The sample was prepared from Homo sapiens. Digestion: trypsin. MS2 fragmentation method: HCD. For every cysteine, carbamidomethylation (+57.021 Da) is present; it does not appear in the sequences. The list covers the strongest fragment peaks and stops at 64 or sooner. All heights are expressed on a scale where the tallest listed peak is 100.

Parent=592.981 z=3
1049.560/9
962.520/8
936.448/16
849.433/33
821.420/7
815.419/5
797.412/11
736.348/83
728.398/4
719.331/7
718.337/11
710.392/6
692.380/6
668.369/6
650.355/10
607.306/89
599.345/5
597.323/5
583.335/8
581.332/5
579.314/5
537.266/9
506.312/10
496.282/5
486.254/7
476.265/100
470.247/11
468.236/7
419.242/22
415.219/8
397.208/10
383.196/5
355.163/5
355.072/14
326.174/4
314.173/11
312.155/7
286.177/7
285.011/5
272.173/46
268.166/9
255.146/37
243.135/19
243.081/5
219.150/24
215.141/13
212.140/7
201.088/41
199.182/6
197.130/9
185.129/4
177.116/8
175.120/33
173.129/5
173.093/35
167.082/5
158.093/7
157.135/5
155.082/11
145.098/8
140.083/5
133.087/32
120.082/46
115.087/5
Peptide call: AELTALESLIEMGFPR, probability 99%
Formula: C79H129N19O25S | Bond coverage: 14 of 15 | Protein: UBX domain-containing protein 1 (UBXN1, Q04323) | Protein positions: 2-17 | Residues whose order the peaks leave open: A1-E2
Peak annotations: imm(F) at 120.082, internal AL-CO at 157.135, y1-NH3 at 158.093, a2 at 173.093, y1 at 175.120, internal AL at 185.129, internal LT-H2O at 197.130, b2 at 201.088, internal LT at 215.141, internal EL at 243.135, y2-NH3 at 255.146, y2 at 272.173, a3 at 286.177, b3 at 314.173, b4-H2O at 397.208, b4 at 415.219, y3 at 419.242, y4 at 476.265, b5 at 486.254, b6-H2O at 581.332, b6 at 599.345, y5 at 607.306, y6-H2O at 718.337, y6 at 736.348, b8-H2O at 797.412, b8 at 815.419, y7 at 849.433, y8 at 962.520, y9 at 1049.560